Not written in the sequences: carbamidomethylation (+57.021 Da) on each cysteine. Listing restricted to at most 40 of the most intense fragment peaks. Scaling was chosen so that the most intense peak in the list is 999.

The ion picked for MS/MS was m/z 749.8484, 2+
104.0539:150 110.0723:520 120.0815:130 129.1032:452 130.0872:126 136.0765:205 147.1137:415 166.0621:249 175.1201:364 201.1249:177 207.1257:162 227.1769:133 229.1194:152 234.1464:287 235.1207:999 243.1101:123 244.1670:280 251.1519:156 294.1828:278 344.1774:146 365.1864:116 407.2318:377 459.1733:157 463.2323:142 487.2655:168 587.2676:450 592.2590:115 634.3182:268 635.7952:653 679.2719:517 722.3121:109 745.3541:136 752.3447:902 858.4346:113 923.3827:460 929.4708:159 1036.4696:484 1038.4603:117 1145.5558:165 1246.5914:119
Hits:
1) IDPHLADDEQMSK (very strong)
Error: +3.5 ppm
Matched intensity: 41%
Bond coverage: 7 of 12
Neutral mass: 1497.682 Da
Identified fragments: 104.05: imm M; 110.07: imm H; 129.10: y1-H2O; 130.09: y1-NH3; 147.11: y1; 201.12: a2; 229.12: b2; 234.15: y2; 365.19: y3; 463.23: b4; 587.27: y10^2+; 635.80: y11^2+; 923.38: y8; 1036.47: y9

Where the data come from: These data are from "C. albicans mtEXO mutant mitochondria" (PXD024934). This one is from Candida albicans. Experimental condition: material: isolated mitochondria; extract: FASP trypsin digest. Digestion: trypsin. Acquisition: HCD on LTQ Orbitrap Elite.